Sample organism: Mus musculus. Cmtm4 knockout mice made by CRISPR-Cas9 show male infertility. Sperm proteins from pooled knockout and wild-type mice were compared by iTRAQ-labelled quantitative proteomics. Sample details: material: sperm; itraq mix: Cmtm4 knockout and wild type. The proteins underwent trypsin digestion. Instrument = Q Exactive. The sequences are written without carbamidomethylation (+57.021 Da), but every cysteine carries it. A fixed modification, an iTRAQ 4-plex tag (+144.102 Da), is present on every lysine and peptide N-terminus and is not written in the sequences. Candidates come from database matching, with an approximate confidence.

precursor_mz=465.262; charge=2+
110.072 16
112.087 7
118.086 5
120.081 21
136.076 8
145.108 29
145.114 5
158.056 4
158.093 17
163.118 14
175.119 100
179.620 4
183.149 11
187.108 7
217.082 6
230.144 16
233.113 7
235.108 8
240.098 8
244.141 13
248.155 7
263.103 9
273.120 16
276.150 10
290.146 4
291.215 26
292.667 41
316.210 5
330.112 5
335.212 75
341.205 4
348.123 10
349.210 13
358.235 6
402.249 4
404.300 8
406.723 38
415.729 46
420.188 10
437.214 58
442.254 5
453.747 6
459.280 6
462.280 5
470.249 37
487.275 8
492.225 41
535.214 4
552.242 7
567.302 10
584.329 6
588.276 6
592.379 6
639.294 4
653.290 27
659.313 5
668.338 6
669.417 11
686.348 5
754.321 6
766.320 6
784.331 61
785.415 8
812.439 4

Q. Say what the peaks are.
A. 112.087 imm. R-NH3, 118.086 y1, 145.108 cleaved tag, 233.113 y2, 292.667 b4++, 341.205 b2-NH3, 349.210 b5++, 358.235 b2, 406.723 b6++, 459.280 a3, 470.249 b3-NH3, 487.275 b3, 567.302 b4-NH3, 584.329 b4, 812.439 b6

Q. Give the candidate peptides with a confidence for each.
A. GREPIDV
Estimated confidence: 98%

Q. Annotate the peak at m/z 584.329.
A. The peak at m/z 584.329 is the ion b4, which here means the first 4 residues (GREP), charge 1+.

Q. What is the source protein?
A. Ragulator complex protein LAMTOR4 (Lamtor4, Q8CF66), residues 93 to 99.

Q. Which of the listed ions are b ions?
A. b2, b3, b4, b5 and b6.